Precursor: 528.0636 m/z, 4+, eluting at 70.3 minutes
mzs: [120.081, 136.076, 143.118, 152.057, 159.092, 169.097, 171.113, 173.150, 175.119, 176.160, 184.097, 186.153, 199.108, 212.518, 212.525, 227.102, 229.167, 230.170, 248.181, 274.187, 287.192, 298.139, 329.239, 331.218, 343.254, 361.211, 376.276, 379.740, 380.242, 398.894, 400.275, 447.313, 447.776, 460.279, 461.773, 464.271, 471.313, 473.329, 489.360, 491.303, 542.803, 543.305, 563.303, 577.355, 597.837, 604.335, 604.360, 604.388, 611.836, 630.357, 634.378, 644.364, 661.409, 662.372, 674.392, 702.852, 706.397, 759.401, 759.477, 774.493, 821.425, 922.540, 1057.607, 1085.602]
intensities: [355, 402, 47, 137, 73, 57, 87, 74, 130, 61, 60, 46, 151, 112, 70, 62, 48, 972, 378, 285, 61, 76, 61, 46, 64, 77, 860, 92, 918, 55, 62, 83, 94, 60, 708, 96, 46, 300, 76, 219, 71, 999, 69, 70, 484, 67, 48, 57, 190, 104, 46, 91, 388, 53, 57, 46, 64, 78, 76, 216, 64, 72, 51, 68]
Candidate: [TMT6plex]-GK[TMT6plex]DYYHILGIDK[TMT6plex]
Posterior probability: 0.99
Monoisotopic mass: 2108.2239 Da; Precursor mass error: +0.7 ppm; Share of listed intensity explained: 57%; Backbone bonds with an ion: 10 of 11; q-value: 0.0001; From protein: DnaJ homolog subfamily B member 4 (Dnajb4, Q9D832); Organism: Mus musculus; Order taken from the database: K2-D3
Fragment annotation: 543.31 b5++, 230.17 cleaved tag, 380.24 b3++, 376.28 y1, 461.77 b4++, 136.08 Imm-Y, 661.41 y4, 491.30 y2, 774.49 y5, 611.84 b6++, 171.11 internal LG, 759.48 b3, 922.54 b4, 1085.60 b5, 287.19 b1, 604.39 y3, 1057.61 a5, 143.12 internal LG-CO

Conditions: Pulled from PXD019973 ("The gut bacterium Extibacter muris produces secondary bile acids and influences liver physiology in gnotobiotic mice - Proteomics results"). This one is from Mus musculus. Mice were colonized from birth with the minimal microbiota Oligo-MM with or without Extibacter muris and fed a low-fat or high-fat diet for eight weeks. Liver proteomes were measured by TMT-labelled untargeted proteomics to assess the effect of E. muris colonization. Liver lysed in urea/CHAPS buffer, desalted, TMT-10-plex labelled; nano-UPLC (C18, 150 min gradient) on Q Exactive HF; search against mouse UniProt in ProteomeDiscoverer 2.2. Sample conditions: material: liver. Proteolysis was carried out with trypsin. Which instrument? Q Exactive HF.